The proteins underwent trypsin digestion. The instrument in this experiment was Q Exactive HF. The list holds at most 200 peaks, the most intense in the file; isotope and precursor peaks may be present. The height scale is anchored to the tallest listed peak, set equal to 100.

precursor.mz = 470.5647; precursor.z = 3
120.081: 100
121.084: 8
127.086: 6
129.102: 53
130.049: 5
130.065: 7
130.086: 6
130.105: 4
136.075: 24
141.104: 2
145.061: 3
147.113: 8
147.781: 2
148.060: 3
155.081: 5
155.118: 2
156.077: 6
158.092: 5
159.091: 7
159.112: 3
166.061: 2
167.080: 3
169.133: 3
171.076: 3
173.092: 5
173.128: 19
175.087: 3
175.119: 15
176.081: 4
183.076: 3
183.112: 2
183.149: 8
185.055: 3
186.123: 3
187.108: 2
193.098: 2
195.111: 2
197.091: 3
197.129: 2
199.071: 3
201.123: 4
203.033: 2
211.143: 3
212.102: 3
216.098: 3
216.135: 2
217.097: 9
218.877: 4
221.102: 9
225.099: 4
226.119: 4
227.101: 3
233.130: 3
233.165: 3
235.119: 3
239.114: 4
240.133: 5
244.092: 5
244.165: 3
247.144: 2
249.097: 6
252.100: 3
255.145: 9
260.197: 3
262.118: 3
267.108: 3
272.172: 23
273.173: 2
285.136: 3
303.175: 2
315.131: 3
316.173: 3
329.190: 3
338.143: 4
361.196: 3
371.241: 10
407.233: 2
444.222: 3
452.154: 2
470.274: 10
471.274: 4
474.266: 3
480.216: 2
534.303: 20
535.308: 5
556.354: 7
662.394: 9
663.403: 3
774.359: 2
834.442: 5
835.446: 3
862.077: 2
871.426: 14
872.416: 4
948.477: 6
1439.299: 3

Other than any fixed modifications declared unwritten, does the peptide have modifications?
Modifications to report: none.

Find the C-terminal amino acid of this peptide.
It is arginine (R).

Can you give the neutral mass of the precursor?
M = (m/z − 1.00728) × 3 = 1408.672 Da.

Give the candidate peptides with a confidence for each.
FNEANGDKYVPR
Reliability: very strong, 99%

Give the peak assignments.
120.081	imm(F)
121.084	imm(F) isotope
136.075	imm(Y)
158.092	y1-NH3
169.133	internal VP-CO
175.119	y1
186.123	y3^2
197.129	internal VP
216.098	internal NE-CO
244.092	internal NE
255.145	y2-NH3
262.118	b2
272.172	y2
273.173	y2 isotope
315.131	internal NEA
371.241	y3
534.303	y4
535.308	y4 isotope
662.394	y5
834.442	y7
835.446	y7 isotope
948.477	y8

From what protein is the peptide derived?
Tubulin beta chain (IFM46972_07774, A0A8H3P4N9, Aspergillus udagawae), residues 71 to 82 (shared; other genes: 17).

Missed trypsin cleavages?
1 missed, following K8.

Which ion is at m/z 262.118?
The ion b2 gives the peak at m/z 262.118; it corresponds to the first 2 residues (FN), charge 1+.